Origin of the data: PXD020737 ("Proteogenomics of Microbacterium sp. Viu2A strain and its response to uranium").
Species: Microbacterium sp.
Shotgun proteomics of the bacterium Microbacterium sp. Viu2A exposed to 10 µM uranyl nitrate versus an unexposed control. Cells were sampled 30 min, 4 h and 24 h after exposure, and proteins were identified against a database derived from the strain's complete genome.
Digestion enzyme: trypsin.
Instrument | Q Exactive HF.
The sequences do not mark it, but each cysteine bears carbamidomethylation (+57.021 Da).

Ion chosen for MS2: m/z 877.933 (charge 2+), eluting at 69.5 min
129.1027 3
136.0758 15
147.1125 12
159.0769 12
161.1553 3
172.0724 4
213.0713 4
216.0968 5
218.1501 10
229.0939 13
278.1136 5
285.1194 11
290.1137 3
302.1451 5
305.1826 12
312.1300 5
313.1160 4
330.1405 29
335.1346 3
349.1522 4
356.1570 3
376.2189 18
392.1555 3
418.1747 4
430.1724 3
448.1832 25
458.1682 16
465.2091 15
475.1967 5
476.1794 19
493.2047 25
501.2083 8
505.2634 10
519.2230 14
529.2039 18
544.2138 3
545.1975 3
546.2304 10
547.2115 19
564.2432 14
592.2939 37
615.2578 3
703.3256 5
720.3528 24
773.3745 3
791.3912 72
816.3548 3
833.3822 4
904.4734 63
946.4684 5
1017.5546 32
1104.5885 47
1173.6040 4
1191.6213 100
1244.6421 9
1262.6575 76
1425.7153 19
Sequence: TGGNYASSLLAQSEASAK
Estimated probability: 99%
Elemental formula: C73H119N21O29
Matched intensity: 86%
Cleavages seen: 16 of 17
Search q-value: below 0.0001
Observed mass: 1753.851 Da
Assigned peaks: y1 +K 147.1125, y2 +A 218.1501, y3 +S 305.1826, y4 +A 376.2189, y5 +E 505.2634, y6 +S 592.2939, y7 +Q 720.3528, y8 +A 791.3912, y9 +L 904.4734, y10 +L 1017.5546, y11 +S 1104.5885, y12 +S 1191.6213, y13 +A 1262.6575, y14 +Y 1425.7153, b2 +TG 159.0769, b3 +G 216.0968, b4 +N 330.1405, b5 +Y 493.2047, b6 +A 564.2432, y1-H2O 129.1027, y7-NH3 703.3256, y8-H2O 773.3745, y12-H2O 1173.6040, y13-H2O 1244.6421, b4-H2O 312.1300, b4-NH3 313.1160, b5-H2O 475.1967, b5-NH3 476.1794, b6-H2O 546.2304, b6-NH3 547.2115, b9-H2O 833.3822, b10-H2O 946.4684, a4 302.1451, a5 465.2091, internal-GN 172.0724, internal-GGN 229.0939, internal-NY 278.1136, internal-GNY 335.1346, internal-NYA 349.1522, internal-GGNY 392.1555, imm(Y) 136.0758